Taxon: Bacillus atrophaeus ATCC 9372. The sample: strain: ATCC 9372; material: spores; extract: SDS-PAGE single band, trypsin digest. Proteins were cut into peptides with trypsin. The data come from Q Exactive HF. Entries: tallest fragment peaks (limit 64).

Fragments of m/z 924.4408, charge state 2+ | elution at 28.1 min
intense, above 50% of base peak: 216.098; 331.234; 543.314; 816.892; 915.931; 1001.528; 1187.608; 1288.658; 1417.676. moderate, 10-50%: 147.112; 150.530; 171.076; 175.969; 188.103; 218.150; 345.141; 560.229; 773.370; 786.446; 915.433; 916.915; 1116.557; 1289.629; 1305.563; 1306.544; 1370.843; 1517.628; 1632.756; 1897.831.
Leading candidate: NTSQETADNTSRPDIAK
Probability: 99%
Next best: n/a
Mass error: +0.7 ppm; Share of listed intensity explained: 86%; Backbone bonds with an ion: 12 of 16; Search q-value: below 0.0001; Protein match: Lipoprotein (BATR1942_05175, A0ABN3Z962); Position in protein: 45-61; Taxon: Bacillus atrophaeus; Precursor neutral mass: 1846.867 Da
What each peak is:
| m/z | ion |
|---|---|
| 915.931 | p-NH3++ |
| 216.098 | b2 |
| 1288.658 | y12 |
| 816.892 | y15++ |
| 1001.528 | y9 |
| 543.314 | y5 |
| 1417.676 | y13 |
| 331.234 | y3 |
| 1187.608 | y11 |
| 915.433 | p-H2O++ |
| 1116.557 | y10 |
| 1517.628 | b14 |
| 1305.563 | b12 |
| 218.150 | y2 |
| 1632.756 | y15 |
| 188.103 | a2 |
| 147.112 | y1 |
| 560.229 | b5 |
| 786.446 | y7 |
| 773.370 | y14++ |
| 345.141 | internal-SQE |